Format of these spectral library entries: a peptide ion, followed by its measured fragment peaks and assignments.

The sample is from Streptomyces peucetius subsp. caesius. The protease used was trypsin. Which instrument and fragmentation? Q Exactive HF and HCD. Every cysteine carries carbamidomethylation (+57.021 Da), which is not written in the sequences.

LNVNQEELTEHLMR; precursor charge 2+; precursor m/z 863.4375
120.081  89 | 129.102  61 | 132.077  63
169.097  59 | 169.133  56 | 175.119  279 (y1)
183.113  188 | 186.124  110 (int NV-CO) | 200.140  82 (a2)
211.108  175 (b2-NH3) | 214.118  141 (int NV) | 226.081  57
226.119  203 | 228.134  999 (b2) | 243.109  148 (int NQ)
244.092  59 | 282.182  71 | 301.527  69
306.160  202 (y2) | 327.203  186 (b3) | 342.177  57 (int VNQ)
419.243  198 (y3) | 424.217  59 (b4-NH3) | 440.686  96
441.248  56 (b4) | 489.213  77 | 544.323  59
552.278  51 (b5-NH3) | 553.243  99 | 556.302  393 (y4)
570.285  68 (y9-H2O^2+) | 573.265  86 | 584.332  52
634.300  52 | 634.802  79 (y10-NH3^2+) | 643.392  61
672.330  56 | 682.817  62 | 685.347  172 (y5)
700.336  67 (y11^2+) | 766.319  138 | 786.394  434 (y6)
812.373  56 | 839.509  322 | 880.366  255
896.449  64 | 899.481  360 (y7) | 901.456  59
967.573  56 | 1010.504  75 (y8-H2O) | 1024.567  85
1028.520  464 (y8) | 1030.506  68 | 1121.572  152
1122.557  93 | 1139.542  75 | 1157.562  537 (y9)
1268.586  107 (y10-NH3) | 1285.619  251 (y10) | 1382.629  86 (y11-NH3)
1399.668  358 (y11) | 1400.642  150 | 1410.641  63
1498.713  93
Confidence: 99%

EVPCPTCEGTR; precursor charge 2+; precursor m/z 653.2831
91.148  39 | 91.154  22 | 110.071  67
112.087  31 (imm. R-NH3) | 115.087  270 | 129.103  205
130.087  36 | 133.043  26 (imm. C(cam)) | 147.113  50
158.093  63 (y1-NH3) | 169.133  23 | 175.119  227 (y1)
183.113  96 | 185.129  24 | 186.124  91
189.034  24 | 201.123  247 (a2) | 211.107  23 (b2-H2O)
212.103  54 | 224.148  75 | 229.118  46 (b2)
230.096  397 (int PC-CO) | 258.091  449 (int PC) | 274.187  35
283.177  37 | 298.177  31 (a3) | 301.522  40
316.186  22 | 332.231  24 | 333.189  59 (y3)
387.228  22 | 410.684  74 (y7^2+) | 462.229  25 (y4)
481.693  29 (y8-H2O^2+) | 490.699  94 (y8^2+) | 539.227  172 (y9^2+)
540.223  23 | 563.279  66 | 582.311  46
622.260  53 (y5) | 626.365  34 | 630.834  35
635.324  33 | 643.833  35 | 678.310  22
681.379  33 | 723.307  43 (y6) | 741.390  108
802.352  27 (y7-H2O) | 803.337  36 (y7-NH3) | 818.436  31
819.445  39 | 820.361  999 (y7) | 820.540  34
907.412  27 | 947.506  40 | 975.491  44
977.508  37 | 980.402  80 | 994.556  31
1032.505  41 | 1077.443  211 (y9) | 1130.564  45
1349.695  22
Confidence: 99%